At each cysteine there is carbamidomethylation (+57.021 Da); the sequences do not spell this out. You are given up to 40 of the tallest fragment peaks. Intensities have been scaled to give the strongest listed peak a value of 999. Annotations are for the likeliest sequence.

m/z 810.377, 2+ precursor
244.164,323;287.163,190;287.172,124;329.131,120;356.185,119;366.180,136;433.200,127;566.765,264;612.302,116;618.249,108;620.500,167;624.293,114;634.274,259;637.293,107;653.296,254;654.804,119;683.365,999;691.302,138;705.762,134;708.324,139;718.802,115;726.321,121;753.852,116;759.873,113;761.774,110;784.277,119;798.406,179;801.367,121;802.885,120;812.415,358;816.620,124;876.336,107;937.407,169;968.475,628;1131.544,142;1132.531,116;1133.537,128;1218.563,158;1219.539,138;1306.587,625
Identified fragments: 244.164 y2 | 683.365 y6 | 968.475 y9 | 1131.544 y10 | 1218.563 y11 | 653.296 y12^2+ | 937.407 b10 | 634.274 b7-H2O | 691.302 b8-H2O | 801.367 p-H2O^2+
Potential peptides:
* GSGISSYGNNPQDVPK (confidence 90%)
Monoisotopic mass: 1618.7587 Da
Intensity explained: 41%
Bond coverage: 6 of 15

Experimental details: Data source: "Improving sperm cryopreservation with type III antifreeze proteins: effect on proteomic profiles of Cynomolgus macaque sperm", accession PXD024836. Recorded for this sample: organism: Macaca fascicularis; material: sperm. Protease used: trypsin. The mass spectrometer used for acquisition was timsTOF Pro.